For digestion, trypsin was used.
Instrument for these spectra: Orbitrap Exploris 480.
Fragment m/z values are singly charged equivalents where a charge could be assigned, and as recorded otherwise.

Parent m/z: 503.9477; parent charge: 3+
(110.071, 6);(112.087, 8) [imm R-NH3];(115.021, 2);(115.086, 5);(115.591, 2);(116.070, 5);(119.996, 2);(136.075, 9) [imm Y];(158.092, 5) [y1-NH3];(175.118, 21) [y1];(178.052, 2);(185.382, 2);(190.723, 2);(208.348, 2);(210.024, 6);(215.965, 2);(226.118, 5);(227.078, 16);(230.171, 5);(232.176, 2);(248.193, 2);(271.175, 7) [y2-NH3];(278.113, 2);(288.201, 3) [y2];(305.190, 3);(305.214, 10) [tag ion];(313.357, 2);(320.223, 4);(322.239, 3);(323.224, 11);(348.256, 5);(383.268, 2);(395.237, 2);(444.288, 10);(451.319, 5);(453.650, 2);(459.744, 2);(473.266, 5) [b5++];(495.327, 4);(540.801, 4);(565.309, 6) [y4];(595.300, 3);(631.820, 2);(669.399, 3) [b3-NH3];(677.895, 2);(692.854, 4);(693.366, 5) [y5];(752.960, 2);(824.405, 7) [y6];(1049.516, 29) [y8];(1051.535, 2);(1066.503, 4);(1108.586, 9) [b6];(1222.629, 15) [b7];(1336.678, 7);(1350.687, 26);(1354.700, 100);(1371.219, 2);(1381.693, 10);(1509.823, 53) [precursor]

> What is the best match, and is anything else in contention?
(+304.21)-RPQMQYNLR (confident)